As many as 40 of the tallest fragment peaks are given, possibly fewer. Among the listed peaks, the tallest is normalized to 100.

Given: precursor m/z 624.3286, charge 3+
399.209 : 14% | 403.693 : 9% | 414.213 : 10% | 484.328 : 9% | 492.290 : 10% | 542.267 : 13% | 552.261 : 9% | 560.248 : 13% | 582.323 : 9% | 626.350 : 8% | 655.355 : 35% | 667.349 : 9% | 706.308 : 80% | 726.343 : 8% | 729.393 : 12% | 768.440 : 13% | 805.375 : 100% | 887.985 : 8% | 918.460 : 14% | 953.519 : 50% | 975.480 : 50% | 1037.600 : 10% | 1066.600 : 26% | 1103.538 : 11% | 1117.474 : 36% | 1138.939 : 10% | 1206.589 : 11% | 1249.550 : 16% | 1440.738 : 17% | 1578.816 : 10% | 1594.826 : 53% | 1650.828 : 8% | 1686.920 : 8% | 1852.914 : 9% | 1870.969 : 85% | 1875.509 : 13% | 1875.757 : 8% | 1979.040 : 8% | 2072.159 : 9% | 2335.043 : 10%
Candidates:
  YLHQILQGIVFC(+57.02)HSR: near certain
Monoisotopic mass: 1869.9672 Da
Mass error: -1.7 ppm
Share of listed intensity explained: 71%
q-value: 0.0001
Termini: one end was not made by the enzyme
Residues the ladder does not order: Y1-L2, F11-C12, H13-R15
Peak identities:
399.209 : 14% y3 | 403.693 : 9% none | 414.213 : 10% b3 | 484.328 : 9% none | 492.290 : 10% int(LHQI) | 542.267 : 13% b4 | 552.261 : 9% none | 560.248 : 13% none | 582.323 : 9% none | 626.350 : 8% none | 655.355 : 35% b5 | 667.349 : 9% none | 706.308 : 80% y5 | 726.343 : 8% none | 729.393 : 12% y12++ | 768.440 : 13% b6 | 805.375 : 100% y6 | 887.985 : 8% none | 918.460 : 14% y7 | 953.519 : 50% b8 | 975.480 : 50% y8 | 1037.600 : 10% none | 1066.600 : 26% b9 | 1103.538 : 11% y9 | 1117.474 : 36% none | 1138.939 : 10% none | 1206.589 : 11% none | 1249.550 : 16% none | 1440.738 : 17% y12-NH3 | 1578.816 : 10% none | 1594.826 : 53% y13 | 1650.828 : 8% none | 1686.920 : 8% none | 1852.914 : 9% none | 1870.969 : 85% precursor | 1875.509 : 13% none | 1875.757 : 8% none | 1979.040 : 8% none | 2072.159 : 9% none | 2335.043 : 10% none

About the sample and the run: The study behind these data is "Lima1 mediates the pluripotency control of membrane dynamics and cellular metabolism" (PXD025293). The sample was taken from Mus musculus. Recorded for this sample: treatment: proximity-dependent biotinylation of Lima1 interactors; extract: anti-biotin antibody enrichment of biotinylated peptides. For digestion, trypsin was used. Instrument: timsTOF Pro. These are deconvoluted peaks, so an ion of higher charge, the precursor included, can appear at its 1+ m/z.